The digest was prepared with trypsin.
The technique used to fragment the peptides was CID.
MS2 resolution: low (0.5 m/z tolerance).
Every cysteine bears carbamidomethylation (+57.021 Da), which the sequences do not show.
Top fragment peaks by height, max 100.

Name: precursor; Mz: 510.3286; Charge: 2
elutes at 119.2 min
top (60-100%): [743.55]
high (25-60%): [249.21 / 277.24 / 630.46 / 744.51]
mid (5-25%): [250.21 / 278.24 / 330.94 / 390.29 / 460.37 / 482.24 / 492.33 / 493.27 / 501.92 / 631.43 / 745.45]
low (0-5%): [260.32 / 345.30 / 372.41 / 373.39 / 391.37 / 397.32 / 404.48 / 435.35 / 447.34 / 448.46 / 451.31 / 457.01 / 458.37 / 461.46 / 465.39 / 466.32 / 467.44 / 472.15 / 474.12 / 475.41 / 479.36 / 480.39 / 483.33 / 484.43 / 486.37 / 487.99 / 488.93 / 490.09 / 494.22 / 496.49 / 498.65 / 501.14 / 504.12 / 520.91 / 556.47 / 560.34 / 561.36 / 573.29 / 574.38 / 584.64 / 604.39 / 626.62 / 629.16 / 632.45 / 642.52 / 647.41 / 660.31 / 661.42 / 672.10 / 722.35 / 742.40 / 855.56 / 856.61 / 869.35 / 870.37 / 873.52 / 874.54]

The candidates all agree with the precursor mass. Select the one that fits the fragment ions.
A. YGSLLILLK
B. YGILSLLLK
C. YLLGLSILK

C.

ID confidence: near certain, 99%
Annotation: y4 = 460.37, y6 = 630.46, y7 = 743.55, y8 = 856.61, b2 = 277.24, b3 = 390.29, b4 = 447.34, b5 = 560.34, b8 = 873.52, a2 = 249.21, b3 iso1 = 391.37, y4 iso1 = 461.46, b5 iso1 = 561.36, y6 iso1 = 631.43, y7 iso1 = 744.51, b8 iso1 = 874.54